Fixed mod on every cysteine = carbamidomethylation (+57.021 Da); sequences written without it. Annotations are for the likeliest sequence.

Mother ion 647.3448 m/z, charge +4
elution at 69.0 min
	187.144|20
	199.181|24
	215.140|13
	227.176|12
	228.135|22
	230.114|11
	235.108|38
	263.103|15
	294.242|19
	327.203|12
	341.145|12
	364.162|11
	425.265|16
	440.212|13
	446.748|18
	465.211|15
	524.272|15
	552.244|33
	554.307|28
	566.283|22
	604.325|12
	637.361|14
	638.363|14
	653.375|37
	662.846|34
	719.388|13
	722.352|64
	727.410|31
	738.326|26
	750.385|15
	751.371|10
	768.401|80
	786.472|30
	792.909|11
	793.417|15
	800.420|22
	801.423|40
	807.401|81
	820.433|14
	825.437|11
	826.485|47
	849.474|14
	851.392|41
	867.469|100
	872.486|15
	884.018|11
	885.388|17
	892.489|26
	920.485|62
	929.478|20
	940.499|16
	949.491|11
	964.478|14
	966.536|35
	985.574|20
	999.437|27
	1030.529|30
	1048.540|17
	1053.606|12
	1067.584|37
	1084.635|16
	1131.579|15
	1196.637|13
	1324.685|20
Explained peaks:
y3 +LHR	425.27
y4 +E	554.31
y5 +V	653.38
y6 +D	768.40
y7 +V	867.47
y8 +V	966.54
y9 +T	1067.58
y10 +E	1196.64
y12 +GA	1324.69
y12 2+	662.85
y13 2+ +L	719.39
b6	750.39
b7 +G	807.40
b8 +L	920.49
b9 +Q	1048.54
y6-NH3	751.37
y15-NH3 2+	825.44
b9-H2O	1030.53
b10-H2O	1131.58
a8	892.49
internal-TL-CO	187.14
internal-TL	215.14
internal-QT	230.11
Best candidate: LDRTYTGLQTLGAETVVDVELHR [99%]
Elemental formula: C112H184N32O38
Calculated mass: 2585.3449 Da
Matched intensity: 46%
Bonds covered: 14 of 22
Source protein: YEATS domain-containing protein 2 (YEATS2, Q9ULM3)
Species: Homo sapiens
Observed mass: 2585.350 Da

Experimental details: Species of origin: Homo sapiens. Digest: trypsin. How were the ions fragmented? By HCD.